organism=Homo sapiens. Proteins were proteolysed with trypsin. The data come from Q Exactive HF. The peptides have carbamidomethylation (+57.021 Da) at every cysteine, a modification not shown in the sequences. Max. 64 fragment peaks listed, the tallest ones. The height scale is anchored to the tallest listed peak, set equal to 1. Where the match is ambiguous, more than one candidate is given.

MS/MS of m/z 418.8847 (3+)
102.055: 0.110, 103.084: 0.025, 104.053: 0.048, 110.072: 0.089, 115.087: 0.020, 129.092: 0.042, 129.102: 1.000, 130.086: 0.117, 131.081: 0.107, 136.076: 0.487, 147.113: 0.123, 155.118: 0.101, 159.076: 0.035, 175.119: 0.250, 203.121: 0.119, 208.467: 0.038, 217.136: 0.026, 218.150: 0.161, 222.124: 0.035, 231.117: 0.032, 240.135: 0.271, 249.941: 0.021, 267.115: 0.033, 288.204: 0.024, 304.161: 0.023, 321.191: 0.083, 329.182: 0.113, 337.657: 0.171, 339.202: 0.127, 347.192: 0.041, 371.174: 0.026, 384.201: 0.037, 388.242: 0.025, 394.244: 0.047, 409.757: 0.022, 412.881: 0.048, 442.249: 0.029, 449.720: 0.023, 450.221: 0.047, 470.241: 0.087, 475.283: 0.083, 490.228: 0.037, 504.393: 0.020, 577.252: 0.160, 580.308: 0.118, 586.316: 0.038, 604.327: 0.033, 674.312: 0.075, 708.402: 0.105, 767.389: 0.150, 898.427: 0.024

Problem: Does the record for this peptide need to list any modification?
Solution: Modifications to report: none.

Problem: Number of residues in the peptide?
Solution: Length: 10 residues.

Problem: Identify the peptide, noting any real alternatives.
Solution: EKVMYEKEAK
Chance of being right: 99%

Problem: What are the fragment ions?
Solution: 129.102 y1-H2O, 136.076 imm. Y, 240.135 b2-H2O, 218.150 y2, 767.389 y6, 339.202 b3-H2O, 147.113 y1, 203.121 internal VM-CO, 130.086 y1-NH3, 329.182 y3-H2O, 102.055 a1, 470.241 b4-H2O, 475.283 y4, 412.881 p-H2O+++, 104.053 imm. M, 347.192 y3, 586.316 y5-H2O, 384.201 y6++, 604.327 y5, 231.117 internal VM, 898.427 y7, 449.720 y7++